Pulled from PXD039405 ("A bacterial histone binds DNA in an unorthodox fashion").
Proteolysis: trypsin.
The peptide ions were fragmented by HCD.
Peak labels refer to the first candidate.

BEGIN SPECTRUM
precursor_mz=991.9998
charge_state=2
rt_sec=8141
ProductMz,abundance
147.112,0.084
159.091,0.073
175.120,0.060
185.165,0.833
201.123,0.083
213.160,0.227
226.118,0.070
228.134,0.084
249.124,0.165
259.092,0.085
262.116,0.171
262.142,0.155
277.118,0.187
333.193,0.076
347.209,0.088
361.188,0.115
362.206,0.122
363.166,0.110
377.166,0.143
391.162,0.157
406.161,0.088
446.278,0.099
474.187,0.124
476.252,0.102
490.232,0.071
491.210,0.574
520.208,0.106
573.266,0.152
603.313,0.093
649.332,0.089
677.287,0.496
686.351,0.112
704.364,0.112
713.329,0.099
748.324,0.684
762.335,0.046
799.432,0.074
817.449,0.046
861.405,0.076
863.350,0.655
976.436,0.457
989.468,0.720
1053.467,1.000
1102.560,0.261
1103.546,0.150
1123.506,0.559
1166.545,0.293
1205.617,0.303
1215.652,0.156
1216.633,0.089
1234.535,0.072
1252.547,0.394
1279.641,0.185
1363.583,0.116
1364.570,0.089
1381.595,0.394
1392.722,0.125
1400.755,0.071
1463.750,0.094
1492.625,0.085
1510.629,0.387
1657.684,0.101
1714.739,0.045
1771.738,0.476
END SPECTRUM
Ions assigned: y1+ = 175.120, a2+ = 201.123, b6-H2O+ = 573.266, y5-CH4SO+ = 649.332, b7-H2O+ = 686.351, b7+ = 704.364, y5+ = 713.329, b8-H2O+ = 799.432, b8+ = 817.449, y8-CH4SO+ = 989.468, y8+ = 1053.467, y9-CH4SO+ = 1102.560, y9+ = 1166.545, y10+ = 1279.641, y11+ = 1392.722, y12+ = 1463.750
Likeliest peptide: EVGSFALLIPQDLYM(ox)DR (0.90)
Modifications: oxidation on M15
Monoisotopic mass: 1981.9819 Da
Error: +1.6 ppm
Matched intensity: 26%
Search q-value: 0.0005
Taxon: Bdellovibrio bacteriovorus
Precursor neutral mass: 1981.985 Da
Residues whose order the peaks leave open: E1-F5, P10-D12, L13-D16
Probable co-eluting peptide: VIGGFEEEFLDAWNDDK (2+, m/z 992.45): y1+ = 147.112, b2+ = 213.160, y2+ = 262.142, y3+ = 377.166, y4+ = 491.210, b6+ = 603.313, y5+ = 677.287, y6+ = 748.324, b8+ = 861.405, y7+ = 863.350, y8+ = 976.436, y9+ = 1123.506, y10+ = 1252.547, y11+ = 1381.595, y12+ = 1510.629, y15+ = 1771.738